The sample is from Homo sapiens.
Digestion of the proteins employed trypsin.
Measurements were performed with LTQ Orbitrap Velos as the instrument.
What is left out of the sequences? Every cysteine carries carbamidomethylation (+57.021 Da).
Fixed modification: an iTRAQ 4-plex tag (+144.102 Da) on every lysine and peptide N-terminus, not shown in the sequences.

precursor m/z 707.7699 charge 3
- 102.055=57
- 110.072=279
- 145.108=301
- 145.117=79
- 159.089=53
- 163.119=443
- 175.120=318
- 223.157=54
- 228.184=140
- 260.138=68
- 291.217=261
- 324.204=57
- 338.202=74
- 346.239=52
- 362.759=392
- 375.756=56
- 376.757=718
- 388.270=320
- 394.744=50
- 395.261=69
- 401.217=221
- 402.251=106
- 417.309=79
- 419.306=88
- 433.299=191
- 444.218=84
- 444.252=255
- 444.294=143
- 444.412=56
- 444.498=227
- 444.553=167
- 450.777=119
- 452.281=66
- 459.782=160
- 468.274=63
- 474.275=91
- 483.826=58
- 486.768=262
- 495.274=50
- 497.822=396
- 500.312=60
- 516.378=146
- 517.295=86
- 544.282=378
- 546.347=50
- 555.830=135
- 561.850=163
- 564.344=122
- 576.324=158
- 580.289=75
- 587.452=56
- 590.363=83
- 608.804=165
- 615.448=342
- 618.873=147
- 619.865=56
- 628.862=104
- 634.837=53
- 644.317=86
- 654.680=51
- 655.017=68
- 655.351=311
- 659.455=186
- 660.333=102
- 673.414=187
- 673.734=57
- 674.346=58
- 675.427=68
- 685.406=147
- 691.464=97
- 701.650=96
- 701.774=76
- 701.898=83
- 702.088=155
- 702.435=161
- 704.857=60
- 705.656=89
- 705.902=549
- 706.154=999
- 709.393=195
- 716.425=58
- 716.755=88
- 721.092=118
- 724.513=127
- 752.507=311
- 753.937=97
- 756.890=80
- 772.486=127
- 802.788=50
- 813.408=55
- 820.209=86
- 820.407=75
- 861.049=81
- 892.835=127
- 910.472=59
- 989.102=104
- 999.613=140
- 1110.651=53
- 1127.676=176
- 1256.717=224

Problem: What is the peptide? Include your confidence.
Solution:
1) KVVHIEQGGLVKPER [very strong, 99%]

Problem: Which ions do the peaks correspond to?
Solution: b4(2+) (376.757), b6(2+) (497.822), b3 (615.448), y1 (175.120), b4 (752.507), imm H (110.072), y10 (1256.717), y3 (401.217), b5(2+) (433.299), y4 (673.414), y9 (1127.676), b7(2+) (561.850), y11(2+) (685.406), b9(2+) (618.873), b2 (516.378), y8 (999.613), y9-NH3(2+) (555.830), a4 (724.513), y5 (772.486), y9(2+) (564.344), y10(2+) (628.862), y12(2+) (753.937), b8(2+) (590.363), b12(2+) (861.049), b1 (417.309), precursor-H2O(3+) (701.774), y8(2+) (500.312), imm E (102.055), a3 (587.452), y9-NH3 (1110.651)

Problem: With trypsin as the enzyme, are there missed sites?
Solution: n = 1; after K1.

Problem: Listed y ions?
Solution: y1, y3, y4, y5, y8, y9, y10, y11 and y12.